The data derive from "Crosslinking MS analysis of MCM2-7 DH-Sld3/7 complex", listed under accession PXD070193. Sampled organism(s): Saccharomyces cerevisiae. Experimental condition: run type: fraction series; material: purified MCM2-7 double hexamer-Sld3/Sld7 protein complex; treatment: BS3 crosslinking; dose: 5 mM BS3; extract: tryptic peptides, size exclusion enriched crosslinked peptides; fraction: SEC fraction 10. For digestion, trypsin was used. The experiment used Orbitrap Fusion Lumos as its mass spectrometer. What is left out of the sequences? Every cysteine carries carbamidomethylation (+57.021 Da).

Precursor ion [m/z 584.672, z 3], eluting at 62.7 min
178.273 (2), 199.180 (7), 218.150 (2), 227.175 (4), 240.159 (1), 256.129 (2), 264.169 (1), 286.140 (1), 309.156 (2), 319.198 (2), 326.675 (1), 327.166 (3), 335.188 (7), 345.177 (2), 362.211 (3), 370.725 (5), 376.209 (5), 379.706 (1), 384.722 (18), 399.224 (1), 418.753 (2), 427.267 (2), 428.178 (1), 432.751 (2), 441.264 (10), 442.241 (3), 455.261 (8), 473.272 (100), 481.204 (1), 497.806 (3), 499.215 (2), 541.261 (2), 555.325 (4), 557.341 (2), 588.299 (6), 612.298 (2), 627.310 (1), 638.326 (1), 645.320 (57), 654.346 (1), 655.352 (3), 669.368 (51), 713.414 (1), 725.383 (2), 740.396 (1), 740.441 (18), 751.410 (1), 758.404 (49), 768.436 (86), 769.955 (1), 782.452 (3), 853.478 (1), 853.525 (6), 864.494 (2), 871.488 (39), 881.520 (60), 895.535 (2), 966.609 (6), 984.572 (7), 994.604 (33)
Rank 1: LRGDINVLLLGDPGTAK, probability 50%; alternatively IRGDINVLLLGDPGTAK, probability 50%
Mass alone cannot separate the I and L versions.
Labelled peaks under the best match: 473.27 -> y5; 768.44 -> b7; 881.52 -> b8; 645.32 -> y7; 669.37 -> b6; 758.40 -> y8; 871.49 -> y9; 994.60 -> b9; 384.72 -> b7^2; 740.44 -> a7; 441.26 -> b8^2; 455.26 -> y5-H2O; 335.19 -> b6^2; 199.18 -> internal LL-CO; 984.57 -> y10; 853.53 -> a8; 588.30 -> y6; 966.61 -> a9; 376.21 -> b7-NH3^2; 555.33 -> b5; 227.18 -> internal LL; 327.17 -> internal PGTA; 442.24 -> b4; 497.81 -> b9^2; 218.15 -> y2; 319.20 -> y3; 864.49 -> b8-NH3; 256.13 -> internal PGT; 432.75 -> b8-NH3^2; 379.71 -> y8^2; 286.14 -> y6-NH3^2; 853.48 -> y9-H2O; 627.31 -> y7-H2O; 740.40 -> y8-H2O; 751.41 -> b7-NH3; 326.68 -> b6-NH3^2; 399.22 -> internal LLGD